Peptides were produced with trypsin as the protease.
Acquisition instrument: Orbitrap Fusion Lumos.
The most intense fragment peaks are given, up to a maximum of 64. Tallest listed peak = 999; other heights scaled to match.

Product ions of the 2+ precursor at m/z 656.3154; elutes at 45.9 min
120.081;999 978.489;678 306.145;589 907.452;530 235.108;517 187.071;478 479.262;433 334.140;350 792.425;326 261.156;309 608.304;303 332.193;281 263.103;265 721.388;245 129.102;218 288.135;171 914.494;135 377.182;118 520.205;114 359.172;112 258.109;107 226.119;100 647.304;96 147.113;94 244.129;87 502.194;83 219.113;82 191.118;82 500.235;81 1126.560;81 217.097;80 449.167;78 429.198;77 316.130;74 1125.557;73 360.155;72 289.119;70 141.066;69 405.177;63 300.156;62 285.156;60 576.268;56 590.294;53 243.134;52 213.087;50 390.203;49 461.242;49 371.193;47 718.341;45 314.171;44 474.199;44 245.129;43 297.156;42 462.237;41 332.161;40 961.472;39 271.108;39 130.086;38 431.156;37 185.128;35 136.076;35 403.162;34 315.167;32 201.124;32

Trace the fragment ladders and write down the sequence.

The precursor appears at m/z 656.3154 with charge 2+; its neutral mass is 1310.616 Da.

The y series goes from the C-terminus, and its starting value is water plus a proton (19.018):
y1 147.113: +128.095 = K
y2 261.156: +114.043 = N
y3 332.193: +71.037 = A
y4 479.262: +147.069 = F
y5 608.304: +129.042 = E
y6 721.388: +113.084 = L/I
y7 792.425: +71.037 = A
y8 907.452: +115.027 = D
y9 978.489: +71.037 = A
y10 1125.557: +147.068 = F
What remains between the final y ion and the whole peptide (MH+)? 186.07 = a gap consistent with W, or A + D, or E + G

The b ladder begins at 1.007 (a proton) and is read from the N-terminus:
b 187.071: +186.064 = a gap consistent with W, or A + D, or E + G
b 334.140: +147.069 = F
b 405.177: +71.037 = A
b 520.205: +115.028 = D

Reading, N- to C-terminus: [186.064 Da]FADALEFANK (unresolved stretches are given as masses). I and L are not distinguished.

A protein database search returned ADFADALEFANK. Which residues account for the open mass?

186.064: AD, 186.064 by calculation
Total: 1310.614 Da calculated, 1310.616 Da from the precursor.

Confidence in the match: 99%
Fragment ions: 120.081 = immonium F; 129.102 = y1-H2O; 130.086 = y1-NH3; 147.113 = y1; 185.128 = internal-AL; 187.071 = b2; 191.118 = internal-FA-CO; 219.113 = internal-FA; 235.108 = internal-DF-CO; 243.134 = internal-LE; 244.129 = y2-NH3; 258.109 = internal-ADA; 261.156 = y2; 263.103 = internal-DF; 300.156 = internal-DAL; 306.145 = a3; 314.171 = internal-ALE; 315.167 = y3-NH3; 316.130 = b3-H2O; 332.193 = y3; 334.140 = b3; 371.193 = internal-ADAL; 377.182 = a4; 390.203 = internal-LEF; 405.177 = b4; 429.198 = internal-DALE; 449.167 = internal-DFAD; 461.242 = internal-ALEF; 462.237 = y4-NH3; 479.262 = y4; 502.194 = b5-H2O; 520.205 = b5; 590.294 = y5-H2O; 608.304 = y5; 647.304 = p-H2O²⁺; 721.388 = y6; 792.425 = y7; 907.452 = y8; 961.472 = y9-NH3; 978.489 = y9; 1125.557 = y10; 1126.560 = y10+i